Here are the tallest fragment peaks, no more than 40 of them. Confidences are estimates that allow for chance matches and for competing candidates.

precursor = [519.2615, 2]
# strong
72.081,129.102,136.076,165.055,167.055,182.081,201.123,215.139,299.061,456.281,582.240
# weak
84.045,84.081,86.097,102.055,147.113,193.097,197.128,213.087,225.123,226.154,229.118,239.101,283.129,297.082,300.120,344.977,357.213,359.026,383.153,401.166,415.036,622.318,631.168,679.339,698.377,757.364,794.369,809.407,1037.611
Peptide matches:
  VEKVPDSTY, 99%
Precursor mass error: +0.7 ppm
Backbone bonds with an ion: 5 of 8
Protein: 26S proteasome regulatory subunit 8 (PSMC5, P62195)
Position in protein: 140-148
Order not fixed by the main ion series: V1-E2, P5-S7
Marked peaks:
- 72.081: imm. V
- 84.045: imm. E-18
- 84.081: imm. K-17
- 102.055: imm. E
- 136.076: imm. Y
- 182.081: y1
- 197.128: internal VP
- 201.123: a2
- 213.087: internal PD
- 229.118: b2
- 283.129: y2
- 300.120: internal PDS
- 357.213: b3
- 401.166: internal PDST
- 456.281: b4
- 582.240: y5
- 809.407: y7

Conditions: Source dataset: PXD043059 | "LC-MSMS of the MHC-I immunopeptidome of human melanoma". The sample is from Homo sapiens. Sample conditions: extract: MHC class I immunoprecipitated peptides. Data were acquired on peptides that had not been treated with a protease. Mass spectrometer used: orbitrap.